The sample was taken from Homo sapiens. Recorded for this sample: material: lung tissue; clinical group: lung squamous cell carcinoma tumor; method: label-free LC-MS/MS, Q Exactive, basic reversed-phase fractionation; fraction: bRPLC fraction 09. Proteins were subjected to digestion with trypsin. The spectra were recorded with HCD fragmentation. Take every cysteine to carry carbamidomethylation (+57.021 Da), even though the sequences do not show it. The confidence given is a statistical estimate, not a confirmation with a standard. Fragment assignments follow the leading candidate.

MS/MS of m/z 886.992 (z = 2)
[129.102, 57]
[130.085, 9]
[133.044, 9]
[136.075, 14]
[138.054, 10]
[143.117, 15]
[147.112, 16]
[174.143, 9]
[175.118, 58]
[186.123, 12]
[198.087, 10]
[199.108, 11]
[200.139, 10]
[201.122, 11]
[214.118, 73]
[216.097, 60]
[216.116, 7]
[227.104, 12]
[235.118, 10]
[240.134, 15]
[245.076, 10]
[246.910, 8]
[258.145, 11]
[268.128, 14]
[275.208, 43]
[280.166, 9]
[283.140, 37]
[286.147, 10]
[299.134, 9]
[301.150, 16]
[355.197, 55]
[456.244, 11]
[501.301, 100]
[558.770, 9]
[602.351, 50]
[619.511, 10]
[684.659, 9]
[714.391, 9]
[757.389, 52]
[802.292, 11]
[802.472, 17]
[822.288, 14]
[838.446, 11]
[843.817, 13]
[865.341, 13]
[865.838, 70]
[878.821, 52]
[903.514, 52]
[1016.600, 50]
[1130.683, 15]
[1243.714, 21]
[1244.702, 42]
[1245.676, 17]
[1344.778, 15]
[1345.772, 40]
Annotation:
ion	m/z
y1 +K	147.11
y2 +K	275.21
y4 +PE	501.30
y5 +T	602.35
y7 +TV	802.47
y8 +T	903.51
y9 +I	1016.60
y11 +NL	1243.71
y12 +T	1344.78
b2 +[Carbamyl]-GI	214.12
b3 +S	301.15
b7	757.39
y1-18	129.10
y1-17	130.09
b3-18	283.14
a2	186.12
int. SQ-18	198.09
int. TP	199.11
int. IS	201.12
int. SQ	216.10
int. PE	227.10
int. EK-18	240.13
int. EK	258.15
int. PEK	355.20
int. TPEK	456.24
Interpretation: [Carbamyl]-GISQTNLITTVTPEKK - 0.99
Backbone bonds with an ion: 11 of 15
Protein: Band 4.1-like protein 3 (EPB41L3, Q9Y2J2)
Protein positions: 458-473
Organism: Homo sapiens